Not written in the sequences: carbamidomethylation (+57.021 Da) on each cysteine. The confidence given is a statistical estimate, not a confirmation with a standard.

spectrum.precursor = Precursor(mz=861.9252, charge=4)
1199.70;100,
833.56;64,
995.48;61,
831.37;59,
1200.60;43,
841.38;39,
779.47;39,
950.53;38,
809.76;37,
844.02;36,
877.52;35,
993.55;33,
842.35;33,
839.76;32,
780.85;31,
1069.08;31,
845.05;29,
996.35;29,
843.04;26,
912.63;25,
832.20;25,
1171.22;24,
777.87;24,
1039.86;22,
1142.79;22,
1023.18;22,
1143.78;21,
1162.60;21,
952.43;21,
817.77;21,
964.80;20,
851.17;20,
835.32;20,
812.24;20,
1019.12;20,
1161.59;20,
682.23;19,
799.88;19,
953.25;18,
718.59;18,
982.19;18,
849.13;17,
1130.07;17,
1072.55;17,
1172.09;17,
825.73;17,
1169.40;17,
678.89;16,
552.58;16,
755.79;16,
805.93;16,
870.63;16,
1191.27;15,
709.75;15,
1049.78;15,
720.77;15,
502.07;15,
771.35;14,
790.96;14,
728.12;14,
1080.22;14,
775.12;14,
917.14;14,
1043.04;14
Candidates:
#1 FRQDSNEAVGGFFSQIGQLYM[+15.9949]VHHLWAYK	0.90
Formula: C159H226N42O43S
Error: +6.0 ppm
Backbone bonds with an ion: 6 of 28
Precursor neutral mass: 3443.672 Da
Residues whose order the peaks leave open: F1-E7, A8-V9, S14-K29
Peak assignments:
1199.70;100 [y(20)^2+],
833.56;64 [n/a],
995.48;61 [y(16)^2+],
831.37;59 [n/a],
1200.60;43 [n/a],
841.38;39 [n/a],
779.47;39 [n/a],
950.53;38 [n/a],
809.76;37 [n/a],
844.02;36 [n/a],
877.52;35 [b(7)],
993.55;33 [n/a],
842.35;33 [n/a],
839.76;32 [n/a],
780.85;31 [n/a],
1069.08;31 [y(17)^2+],
845.05;29 [n/a],
996.35;29 [n/a],
843.04;26 [n/a],
912.63;25 [n/a],
832.20;25 [n/a],
1171.22;24 [y(19)^2+],
777.87;24 [n/a],
1039.86;22 [n/a],
1142.79;22 [y(18)^2+],
1023.18;22 [n/a],
1143.78;21 [n/a],
1162.60;21 [n/a],
952.43;21 [n/a],
817.77;21 [n/a],
964.80;20 [n/a],
851.17;20 [n/a],
835.32;20 [n/a],
812.24;20 [n/a],
1019.12;20 [n/a],
1161.59;20 [b(11)],
682.23;19 [n/a],
799.88;19 [n/a],
953.25;18 [n/a],
718.59;18 [n/a],
982.19;18 [n/a],
849.13;17 [n/a],
1130.07;17 [n/a],
1072.55;17 [n/a],
1172.09;17 [n/a],
825.73;17 [n/a],
1169.40;17 [n/a],
678.89;16 [n/a],
552.58;16 [n/a],
755.79;16 [n/a],
805.93;16 [n/a],
870.63;16 [n/a],
1191.27;15 [n/a],
709.75;15 [n/a],
1049.78;15 [n/a],
720.77;15 [n/a],
502.07;15 [n/a],
771.35;14 [n/a],
790.96;14 [n/a],
728.12;14 [n/a],
1080.22;14 [n/a],
775.12;14 [n/a],
917.14;14 [n/a],
1043.04;14 [n/a]

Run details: Enzyme used for proteolysis: trypsin. Fragmentation method: CID. Fragment tolerance: 0.5 m/z.